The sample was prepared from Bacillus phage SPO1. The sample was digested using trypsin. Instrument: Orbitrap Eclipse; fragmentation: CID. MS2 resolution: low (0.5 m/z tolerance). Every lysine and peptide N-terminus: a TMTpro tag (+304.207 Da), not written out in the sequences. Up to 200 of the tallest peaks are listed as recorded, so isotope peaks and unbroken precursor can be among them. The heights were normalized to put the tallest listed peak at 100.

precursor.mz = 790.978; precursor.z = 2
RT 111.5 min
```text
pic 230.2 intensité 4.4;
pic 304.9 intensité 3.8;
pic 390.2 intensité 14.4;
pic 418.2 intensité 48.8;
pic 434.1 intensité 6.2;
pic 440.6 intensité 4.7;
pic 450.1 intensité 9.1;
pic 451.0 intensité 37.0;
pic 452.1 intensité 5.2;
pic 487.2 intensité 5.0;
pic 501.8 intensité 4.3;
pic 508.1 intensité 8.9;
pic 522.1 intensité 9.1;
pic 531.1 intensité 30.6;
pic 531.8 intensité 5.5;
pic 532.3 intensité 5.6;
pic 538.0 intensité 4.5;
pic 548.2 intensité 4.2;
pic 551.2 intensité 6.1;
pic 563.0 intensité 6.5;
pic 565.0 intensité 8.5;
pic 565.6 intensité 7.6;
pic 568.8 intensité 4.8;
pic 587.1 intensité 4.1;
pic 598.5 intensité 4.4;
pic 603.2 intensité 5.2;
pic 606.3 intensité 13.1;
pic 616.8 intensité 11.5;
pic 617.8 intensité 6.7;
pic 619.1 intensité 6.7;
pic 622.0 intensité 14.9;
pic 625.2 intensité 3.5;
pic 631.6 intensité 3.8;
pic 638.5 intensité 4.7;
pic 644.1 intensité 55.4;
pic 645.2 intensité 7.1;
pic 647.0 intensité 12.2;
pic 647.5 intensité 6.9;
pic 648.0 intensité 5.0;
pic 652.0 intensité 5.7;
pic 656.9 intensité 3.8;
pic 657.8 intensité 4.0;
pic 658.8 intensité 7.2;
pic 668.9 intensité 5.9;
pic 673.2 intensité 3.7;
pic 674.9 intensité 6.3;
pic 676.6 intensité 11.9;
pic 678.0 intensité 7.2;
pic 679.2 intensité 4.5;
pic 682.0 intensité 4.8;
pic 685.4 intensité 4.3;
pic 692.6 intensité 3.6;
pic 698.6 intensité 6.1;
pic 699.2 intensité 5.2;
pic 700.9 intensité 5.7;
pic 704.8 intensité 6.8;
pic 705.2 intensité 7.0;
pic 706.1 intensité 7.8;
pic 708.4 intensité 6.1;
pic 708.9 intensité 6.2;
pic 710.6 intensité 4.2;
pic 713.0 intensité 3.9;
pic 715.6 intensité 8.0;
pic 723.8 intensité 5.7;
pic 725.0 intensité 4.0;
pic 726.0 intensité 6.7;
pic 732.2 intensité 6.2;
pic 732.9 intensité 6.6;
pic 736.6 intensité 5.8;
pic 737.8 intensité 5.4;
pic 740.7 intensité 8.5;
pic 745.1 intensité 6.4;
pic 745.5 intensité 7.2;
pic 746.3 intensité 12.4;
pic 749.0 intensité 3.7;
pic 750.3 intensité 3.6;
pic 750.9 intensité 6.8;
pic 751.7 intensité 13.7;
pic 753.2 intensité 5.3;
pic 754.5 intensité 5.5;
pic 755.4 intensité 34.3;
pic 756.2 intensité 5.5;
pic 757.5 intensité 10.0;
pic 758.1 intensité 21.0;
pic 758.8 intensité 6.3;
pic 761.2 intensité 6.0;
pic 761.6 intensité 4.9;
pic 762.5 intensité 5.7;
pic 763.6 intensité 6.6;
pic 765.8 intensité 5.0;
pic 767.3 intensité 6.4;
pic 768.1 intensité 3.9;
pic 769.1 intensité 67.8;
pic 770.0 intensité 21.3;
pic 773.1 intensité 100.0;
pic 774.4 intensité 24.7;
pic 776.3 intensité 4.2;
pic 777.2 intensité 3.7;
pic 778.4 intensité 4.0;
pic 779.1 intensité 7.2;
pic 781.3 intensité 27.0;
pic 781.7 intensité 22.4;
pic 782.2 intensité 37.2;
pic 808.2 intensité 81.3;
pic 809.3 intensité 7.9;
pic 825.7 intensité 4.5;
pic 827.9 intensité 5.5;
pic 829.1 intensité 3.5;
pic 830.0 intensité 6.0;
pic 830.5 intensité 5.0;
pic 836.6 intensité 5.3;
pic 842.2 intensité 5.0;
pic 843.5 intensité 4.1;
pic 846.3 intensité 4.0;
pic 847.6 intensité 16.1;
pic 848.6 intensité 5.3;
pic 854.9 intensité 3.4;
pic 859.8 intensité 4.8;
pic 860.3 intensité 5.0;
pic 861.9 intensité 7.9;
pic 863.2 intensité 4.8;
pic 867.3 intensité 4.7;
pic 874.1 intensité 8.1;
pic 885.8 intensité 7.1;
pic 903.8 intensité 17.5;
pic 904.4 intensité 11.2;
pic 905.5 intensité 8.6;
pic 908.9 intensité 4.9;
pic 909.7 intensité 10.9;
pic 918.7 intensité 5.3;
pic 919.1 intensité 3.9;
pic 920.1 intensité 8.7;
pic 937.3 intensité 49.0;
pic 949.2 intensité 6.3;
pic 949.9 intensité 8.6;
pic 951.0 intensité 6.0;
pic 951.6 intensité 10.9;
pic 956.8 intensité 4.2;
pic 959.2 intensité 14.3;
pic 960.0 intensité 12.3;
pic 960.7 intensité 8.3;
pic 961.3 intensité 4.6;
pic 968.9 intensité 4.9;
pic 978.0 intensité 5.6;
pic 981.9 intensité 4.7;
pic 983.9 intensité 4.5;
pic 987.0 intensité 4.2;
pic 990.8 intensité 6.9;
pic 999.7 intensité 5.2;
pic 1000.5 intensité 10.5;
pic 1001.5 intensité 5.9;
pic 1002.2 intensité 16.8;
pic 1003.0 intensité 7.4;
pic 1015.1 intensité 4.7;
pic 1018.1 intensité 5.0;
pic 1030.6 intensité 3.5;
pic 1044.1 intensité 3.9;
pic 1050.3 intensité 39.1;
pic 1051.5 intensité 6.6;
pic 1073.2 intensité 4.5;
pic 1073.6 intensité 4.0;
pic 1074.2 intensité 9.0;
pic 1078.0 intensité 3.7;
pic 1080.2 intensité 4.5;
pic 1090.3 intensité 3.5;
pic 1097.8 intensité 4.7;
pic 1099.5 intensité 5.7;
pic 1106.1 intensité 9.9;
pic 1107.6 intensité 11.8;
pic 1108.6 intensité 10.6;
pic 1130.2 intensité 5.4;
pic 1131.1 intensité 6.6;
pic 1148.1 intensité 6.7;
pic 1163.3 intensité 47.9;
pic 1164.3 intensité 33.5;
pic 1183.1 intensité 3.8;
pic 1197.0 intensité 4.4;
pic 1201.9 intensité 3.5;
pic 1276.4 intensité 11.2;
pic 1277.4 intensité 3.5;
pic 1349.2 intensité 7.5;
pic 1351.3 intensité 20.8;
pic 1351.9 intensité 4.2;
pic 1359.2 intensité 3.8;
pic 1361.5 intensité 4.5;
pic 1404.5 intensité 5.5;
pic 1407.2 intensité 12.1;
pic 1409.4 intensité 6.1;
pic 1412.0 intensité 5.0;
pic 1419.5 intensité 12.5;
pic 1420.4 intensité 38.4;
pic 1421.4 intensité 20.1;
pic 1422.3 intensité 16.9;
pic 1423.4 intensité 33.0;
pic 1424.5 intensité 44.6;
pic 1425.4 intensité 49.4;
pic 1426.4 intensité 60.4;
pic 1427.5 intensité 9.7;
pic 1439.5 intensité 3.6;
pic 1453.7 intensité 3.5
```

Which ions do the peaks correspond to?
390.2 a1+ | 418.2 b1+ | 451.0 y1+ | 452.1 y1+ M+1 | 508.1 y2+ | 531.1 b2+ | 622.0 y3+ | 644.1 b3+ | 645.2 b3+ M+1 | 773.1 b4+ | 782.2 precursor-H2O++ | 808.2 y5+ | 809.3 y5+ M+1 | 937.3 y6+ | 959.2 b6+ | 1050.3 y7+ | 1163.3 y8+ | 1164.3 y8+ M+1

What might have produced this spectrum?
- LLIEGENGK 0.99

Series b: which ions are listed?
b1, b2, b3, b4 and b6.